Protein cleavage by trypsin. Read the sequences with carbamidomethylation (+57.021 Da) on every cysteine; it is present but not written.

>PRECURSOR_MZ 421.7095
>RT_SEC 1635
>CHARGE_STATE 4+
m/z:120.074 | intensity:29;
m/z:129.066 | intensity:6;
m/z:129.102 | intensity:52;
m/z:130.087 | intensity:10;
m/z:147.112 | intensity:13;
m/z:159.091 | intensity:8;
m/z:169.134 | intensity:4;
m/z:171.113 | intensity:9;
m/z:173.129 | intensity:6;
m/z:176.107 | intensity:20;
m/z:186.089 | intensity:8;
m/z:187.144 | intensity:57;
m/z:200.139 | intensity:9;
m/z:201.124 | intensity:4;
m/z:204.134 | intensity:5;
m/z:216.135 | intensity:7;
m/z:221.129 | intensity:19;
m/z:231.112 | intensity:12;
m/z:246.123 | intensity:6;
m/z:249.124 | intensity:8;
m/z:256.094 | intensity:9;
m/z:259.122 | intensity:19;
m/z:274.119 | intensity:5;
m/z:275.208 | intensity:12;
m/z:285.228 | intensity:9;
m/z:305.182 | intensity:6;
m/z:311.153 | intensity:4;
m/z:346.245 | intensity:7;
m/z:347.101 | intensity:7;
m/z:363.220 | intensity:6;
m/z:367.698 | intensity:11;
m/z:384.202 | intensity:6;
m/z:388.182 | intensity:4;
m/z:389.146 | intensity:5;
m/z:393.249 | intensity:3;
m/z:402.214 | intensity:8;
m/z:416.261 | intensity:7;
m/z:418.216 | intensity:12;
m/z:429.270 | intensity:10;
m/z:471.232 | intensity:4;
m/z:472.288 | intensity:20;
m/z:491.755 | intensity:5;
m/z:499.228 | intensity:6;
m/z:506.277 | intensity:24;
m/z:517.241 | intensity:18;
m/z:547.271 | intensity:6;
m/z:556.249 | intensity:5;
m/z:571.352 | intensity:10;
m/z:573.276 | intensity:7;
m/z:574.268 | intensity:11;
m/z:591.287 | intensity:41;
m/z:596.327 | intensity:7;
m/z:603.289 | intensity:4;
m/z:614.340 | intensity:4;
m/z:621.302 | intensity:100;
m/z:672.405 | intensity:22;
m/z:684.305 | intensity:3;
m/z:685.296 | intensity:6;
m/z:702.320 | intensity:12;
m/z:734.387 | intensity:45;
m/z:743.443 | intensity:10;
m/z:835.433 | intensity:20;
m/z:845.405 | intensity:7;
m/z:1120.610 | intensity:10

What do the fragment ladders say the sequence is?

The precursor at m/z 421.7095, charge 4+, has a neutral mass of 1682.809 Da.

The y-ion series, read from the C-terminus, with a start of 19.018 (water plus a proton):
y1 147.112: +128.094 = K
y2 275.208: +128.096 = K
y3 346.245: +71.037 = A
y4 506.277: +160.032 = C(+57.02)
y5 621.302: +115.025 = D
y6 734.387: +113.085 = L/I
y7 835.433: +101.046 = T
Beyond the last y ion, up to the whole peptide (MH+): 848.38 = unidentified residues

b ladder, read from the N-terminal end, beginning with a proton (1.007):
b2 216.135: +215.128 = perhaps K + S (order unknown)
b3 402.214: +186.079 = W
b4 517.241: +115.027 = a gap consistent with D
b6 702.320: +185.079 = perhaps A + N, or G + Q (order unknown)

From b 702.320, y 835.433 and the neutral mass: 147.07 = F

These steps get as far as [gap 215.128]W[gap 115.027][gap 185.079]FTLDCAKK, leaving the gaps open. Each L may be isoleucine.

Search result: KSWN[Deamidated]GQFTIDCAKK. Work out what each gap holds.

215.128 = KS (calculated 215.127)
115.027 = N[Deamidated] (calculated 115.027)
185.079 = GQ (calculated 185.080)
Calculated mass 1682.809 Da; observed 1682.809 Da.

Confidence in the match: 0.98
Peaks accounted for: 129.102 -> y1-H2O; 130.087 -> y1-NH3; 147.112 -> y1; 159.091 -> immonium W; 200.139 -> int(AK); 216.135 -> b2; 221.129 -> int(FT-CO); 231.112 -> int(FT-H2O); 246.123 -> int(SW-CO); 249.124 -> int(FT); 259.122 -> b4^2; 274.119 -> int(SW); 275.208 -> y2; 311.153 -> y5^2; 346.245 -> y3; 347.101 -> int(DCA); 367.698 -> y6^2; 384.202 -> b3-H2O; 389.146 -> int(SWN[Deamidated]); 402.214 -> b3; 418.216 -> y7^2; 491.755 -> y8^2; 499.228 -> b4-H2O; 506.277 -> y4; 517.241 -> b4; 547.271 -> y9-NH3^2; 556.249 -> b5-H2O; 603.289 -> y5-H2O; 621.302 -> y5; 684.305 -> b6-H2O; 685.296 -> b6-NH3; 702.320 -> b6; 734.387 -> y6; 835.433 -> y7